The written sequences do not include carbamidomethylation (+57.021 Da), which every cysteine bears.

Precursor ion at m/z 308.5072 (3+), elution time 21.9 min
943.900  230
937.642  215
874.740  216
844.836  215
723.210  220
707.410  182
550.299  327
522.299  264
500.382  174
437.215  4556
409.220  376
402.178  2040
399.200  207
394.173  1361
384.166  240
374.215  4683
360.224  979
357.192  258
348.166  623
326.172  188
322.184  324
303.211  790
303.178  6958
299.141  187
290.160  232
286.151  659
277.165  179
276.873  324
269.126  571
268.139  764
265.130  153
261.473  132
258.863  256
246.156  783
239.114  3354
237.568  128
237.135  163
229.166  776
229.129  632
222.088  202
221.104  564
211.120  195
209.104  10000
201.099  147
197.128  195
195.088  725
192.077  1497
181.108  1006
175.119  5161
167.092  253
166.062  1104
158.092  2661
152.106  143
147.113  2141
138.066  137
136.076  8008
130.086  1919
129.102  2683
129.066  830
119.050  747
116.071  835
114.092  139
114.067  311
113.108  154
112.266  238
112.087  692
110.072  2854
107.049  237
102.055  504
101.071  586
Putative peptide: AHVELAGAR [50%]; else AHVEIAGAR [50%]
The I/L forms fit the peaks equally well.
Precursor neutral mass: 922.500 Da
Peaks accounted for for the first candidate: 175.119 = y1 | 246.156 = y2 | 303.178 = y3 | 374.215 = y4 | 209.104 = b2 | 437.215 = b4 | 550.299 = b5 | 158.092 = y1-17 | 229.129 = y2-17 | 286.151 = y3-17 | 357.192 = y4-17 | 290.160 = b3-18 | 181.108 = a2 | 409.220 = a4 | 101.071 = int. AG-28 | 129.066 = int. AG | 237.135 = int. HV | 102.055 = immonium E | 110.072 = immonium H | 112.087 = immonium R-17

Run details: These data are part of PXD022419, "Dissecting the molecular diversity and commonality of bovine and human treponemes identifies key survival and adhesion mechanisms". Recorded for this sample: organism: Treponema pedis; material: cell pellet. Proteins were digested with trypsin. The experiment used Q Exactive as its mass spectrometer.